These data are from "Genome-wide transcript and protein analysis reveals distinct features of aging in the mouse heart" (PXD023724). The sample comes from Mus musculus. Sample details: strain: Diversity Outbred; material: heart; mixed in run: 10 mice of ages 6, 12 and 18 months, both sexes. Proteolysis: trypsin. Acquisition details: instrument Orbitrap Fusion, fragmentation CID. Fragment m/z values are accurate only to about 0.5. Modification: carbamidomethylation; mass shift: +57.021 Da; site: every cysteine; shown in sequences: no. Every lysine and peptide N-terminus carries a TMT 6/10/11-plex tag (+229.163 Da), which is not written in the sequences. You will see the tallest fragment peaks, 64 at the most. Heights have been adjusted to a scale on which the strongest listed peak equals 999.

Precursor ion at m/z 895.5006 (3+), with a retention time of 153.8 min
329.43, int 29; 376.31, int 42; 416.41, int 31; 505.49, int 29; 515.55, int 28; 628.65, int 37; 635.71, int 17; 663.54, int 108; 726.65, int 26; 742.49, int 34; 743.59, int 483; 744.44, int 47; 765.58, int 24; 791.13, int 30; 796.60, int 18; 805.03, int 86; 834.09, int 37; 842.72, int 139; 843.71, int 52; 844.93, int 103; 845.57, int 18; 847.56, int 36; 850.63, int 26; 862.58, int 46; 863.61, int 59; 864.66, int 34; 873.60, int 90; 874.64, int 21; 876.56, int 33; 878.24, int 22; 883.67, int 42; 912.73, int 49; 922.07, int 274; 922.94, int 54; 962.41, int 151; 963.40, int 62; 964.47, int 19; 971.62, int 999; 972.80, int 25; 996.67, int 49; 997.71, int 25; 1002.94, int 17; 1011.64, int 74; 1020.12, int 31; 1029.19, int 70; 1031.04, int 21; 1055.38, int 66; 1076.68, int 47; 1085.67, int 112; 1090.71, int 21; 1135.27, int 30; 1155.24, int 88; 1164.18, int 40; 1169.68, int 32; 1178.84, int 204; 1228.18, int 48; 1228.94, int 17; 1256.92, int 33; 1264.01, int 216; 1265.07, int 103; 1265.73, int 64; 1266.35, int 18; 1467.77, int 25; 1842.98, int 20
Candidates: {"VSVLDVPGPPGPIEISNVSAEK, carrying a sodium ion in place of a proton (+21.982 Da) at an undetermined site": 0.90}
Protein: Titin (Ttn, A2ASS6)
Taxon: Mus musculus
Fragment ions: b(1) = 329.43 | y(1) = 376.31 | b(2) = 416.41 | y(2) = 505.49 | b(3) = 515.55 | b(4) = 628.65 | y(4) = 663.54 | b(5) = 743.59 | b(5) iso1 = 744.44 | b(14) 2+ = 805.03 | b(6) = 842.72 | b(6) iso1 = 843.71 | y(14) 2+ = 844.93 | y(15) 2+ = 873.60 | y(6) = 876.56 | y(16) 2+ = 922.07 | b(17) 2+ = 962.41 | y(17) 2+ = 971.62 | b(8) = 996.67 | b(8) iso1 = 997.71 | b(18) 2+ = 1011.64 | y(18)-H2O 2+ = 1020.12 | y(18) 2+ = 1029.19 | b(19) 2+ = 1055.38 | y(8) = 1076.68 | y(19) 2+ = 1085.67 | b(20) 2+ = 1090.71 | y(20) 2+ = 1135.27 | b(21) 2+ = 1155.24 | y(21) 2+ = 1178.84